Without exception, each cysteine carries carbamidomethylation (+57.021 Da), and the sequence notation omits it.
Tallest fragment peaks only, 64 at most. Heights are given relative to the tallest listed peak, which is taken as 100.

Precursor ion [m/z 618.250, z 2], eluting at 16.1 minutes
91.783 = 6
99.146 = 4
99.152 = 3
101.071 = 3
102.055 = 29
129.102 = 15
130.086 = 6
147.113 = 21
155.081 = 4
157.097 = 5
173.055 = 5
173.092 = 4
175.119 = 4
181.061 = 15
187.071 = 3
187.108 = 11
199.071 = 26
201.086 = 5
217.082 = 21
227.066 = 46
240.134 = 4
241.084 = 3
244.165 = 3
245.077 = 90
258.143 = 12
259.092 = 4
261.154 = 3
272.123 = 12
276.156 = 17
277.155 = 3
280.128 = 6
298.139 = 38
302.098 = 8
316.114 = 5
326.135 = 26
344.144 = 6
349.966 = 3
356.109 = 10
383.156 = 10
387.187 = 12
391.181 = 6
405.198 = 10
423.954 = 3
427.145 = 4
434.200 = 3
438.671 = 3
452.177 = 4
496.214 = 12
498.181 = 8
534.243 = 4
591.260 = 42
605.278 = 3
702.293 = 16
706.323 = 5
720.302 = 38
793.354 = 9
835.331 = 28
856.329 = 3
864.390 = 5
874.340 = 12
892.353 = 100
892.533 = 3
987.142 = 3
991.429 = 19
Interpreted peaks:
m/z 147.113: y1
m/z 276.156: y2
m/z 405.198: y3
m/z 534.243: y4
m/z 591.260: y5
m/z 720.302: y6
m/z 835.331: y7
m/z 892.353: y8
m/z 991.429: y9
m/z 496.214: y9^2
m/z 245.077: b2
m/z 344.144: b3
m/z 129.102: y1-H2O
m/z 130.086: y1-NH3
m/z 258.143: y2-H2O
m/z 387.187: y3-H2O
m/z 702.293: y6-H2O
m/z 874.340: y8-H2O
m/z 227.066: b2-H2O
m/z 326.135: b3-H2O
m/z 383.156: b4-H2O
m/z 498.181: b5-H2O
m/z 102.055: a1
m/z 217.082: a2
m/z 157.097: VG internal
m/z 173.055: GD internal
m/z 187.071: EG internal
m/z 241.084: EE-H2O internal
m/z 259.092: EE internal
m/z 272.123: DVG internal
m/z 302.098: GDE internal
m/z 316.114: EGE internal
Ranking:
  EDVGDEGEEEK (secure, 99%)
Intensity explained: 76%
Cleavages seen: 9 of 10
Protein match: Cytoplasmic dynein 1 heavy chain 1 (Dync1h1, Q9JHU4)
Protein positions: 84-94
Taxon: Mus musculus

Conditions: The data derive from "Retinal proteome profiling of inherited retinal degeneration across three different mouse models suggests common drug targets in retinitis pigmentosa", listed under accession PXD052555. The sample under study is from Mus musculus. Frozen retinas ground in liquid nitrogen, lysed in SDC buffer, reduced with TCEP, alkylated with chloroacetamide, digested with Lys-C and trypsin, desalted on C18; label-free DDA LC-MS/MS on Q Exactive, MaxQuant/MaxLFQ quantification. Sample details: material: retina; genotype: wild type; health: healthy; time: postnatal day 38; setting: dark rearing to postnatal day 28, then cyclic light rearing for 9 days; sex: female. The enzyme used for digestion was trypsin. The spectra come from Q Exactive, and fragmentation was by HCD.